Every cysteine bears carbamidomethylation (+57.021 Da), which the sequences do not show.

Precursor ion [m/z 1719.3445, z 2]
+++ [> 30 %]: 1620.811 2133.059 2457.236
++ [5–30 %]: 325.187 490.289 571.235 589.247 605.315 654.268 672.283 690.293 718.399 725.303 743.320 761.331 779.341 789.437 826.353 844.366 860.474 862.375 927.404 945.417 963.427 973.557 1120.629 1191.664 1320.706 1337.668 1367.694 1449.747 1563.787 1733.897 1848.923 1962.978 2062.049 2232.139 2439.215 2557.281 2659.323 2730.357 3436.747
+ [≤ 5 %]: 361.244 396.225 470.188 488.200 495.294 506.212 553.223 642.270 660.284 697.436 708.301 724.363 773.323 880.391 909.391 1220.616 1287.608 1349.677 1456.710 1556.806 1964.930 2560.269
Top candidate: TSSTETTATTPQVAVNDIGNEEAFLAAIDETIK
ID confidence: 99%
Runners-up: nothing close
Modified residues: none
Theoretical neutral mass: 3436.6733 Da
Share of listed intensity explained: 72%
Cleavages seen: 24 of 32
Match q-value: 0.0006
Organism: Streptomyces rimosus
Measured neutral mass: 3436.674 Da
Residues whose order the peaks leave open: T1-E5, P11-Q12, T31-K33
Labelled peaks:
* 2457.236 = y23
* 2133.059 = y20
* 1620.811 = y15
* 789.437 = y7
* 860.474 = y8
* 1733.897 = y16
* 605.315 = y5
* 973.557 = y9
* 963.427 = b10-H2O
* 1962.978 = y18
* 761.331 = b8-H2O
* 1120.629 = y10
* 1191.664 = y11
* 1848.923 = y17
* 718.399 = y6
* 2659.323 = y25
* 1320.706 = y12
* 862.375 = b9-H2O
* 2232.139 = y21
* 2062.049 = y19
* 1563.787 = y14
* 690.293 = b7-H2O
* 1449.747 = y13
* 490.289 = y4
* 779.341 = b8
* 325.187 = internal PQV
* 589.247 = b6-H2O
* 396.225 = internal PQVA
* 488.200 = b5-H2O
* 361.244 = y3
* 708.301 = b7
* 495.294 = internal PQVAV
* 506.212 = b5
* 1287.608 = b13-H2O
* 880.391 = b9
* 1220.616 = y23-NH3++

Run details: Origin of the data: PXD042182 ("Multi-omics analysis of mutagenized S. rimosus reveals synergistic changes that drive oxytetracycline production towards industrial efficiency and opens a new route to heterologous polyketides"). The biological material was derived from Streptomyces rimosus subsp. rimosus. Experimental condition: material: cells. The sample was digested using trypsin. Instrument = Q Exactive HF. Peaks come from MaxQuant's processed lists, in which most multiply charged fragments are given as 1+.